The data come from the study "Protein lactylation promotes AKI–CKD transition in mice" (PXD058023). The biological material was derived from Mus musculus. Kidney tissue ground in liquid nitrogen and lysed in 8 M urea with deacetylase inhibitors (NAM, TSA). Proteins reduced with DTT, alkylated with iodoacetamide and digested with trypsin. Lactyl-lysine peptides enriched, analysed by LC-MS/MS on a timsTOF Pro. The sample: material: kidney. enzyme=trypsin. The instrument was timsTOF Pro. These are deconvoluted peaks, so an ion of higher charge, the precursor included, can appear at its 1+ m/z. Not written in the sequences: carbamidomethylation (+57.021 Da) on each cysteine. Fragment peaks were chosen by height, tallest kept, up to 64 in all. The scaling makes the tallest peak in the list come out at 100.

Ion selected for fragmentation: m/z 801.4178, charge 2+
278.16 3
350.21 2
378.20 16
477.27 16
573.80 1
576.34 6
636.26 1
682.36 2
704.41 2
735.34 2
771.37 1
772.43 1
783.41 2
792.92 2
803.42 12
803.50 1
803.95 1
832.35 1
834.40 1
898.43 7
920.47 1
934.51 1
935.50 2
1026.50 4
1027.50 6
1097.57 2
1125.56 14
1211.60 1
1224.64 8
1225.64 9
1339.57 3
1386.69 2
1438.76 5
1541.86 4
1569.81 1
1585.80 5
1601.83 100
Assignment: YK[hydroxyisobutyryl]VVQDTYQIMK (confidence 90%)
Backbone bonds with an ion: 9 of 11 | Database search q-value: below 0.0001 | Protein: Hepatocyte growth factor-regulated tyrosine kinase substrate (Hgs, Q99LI8) | Protein positions: 125-136 | Species: Mus musculus | Precursor neutral mass: 1600.821 Da | Order not fixed by the main ion series: Y8-Q9, M11-K12
Peak annotations: 278.16 is y2, 350.21 is a2, 378.20 is b2, 477.27 is b3, 576.34 is b4, 682.36 is y5, 704.41 is b5, 783.41 is y6, 898.43 is y7, 920.47 is b7, 1026.50 is y8, 1125.56 is y9, 1211.60 is b9, 1224.64 is y10, 1225.64 is y10 isotope, 1438.76 is y11, 1601.83 is prec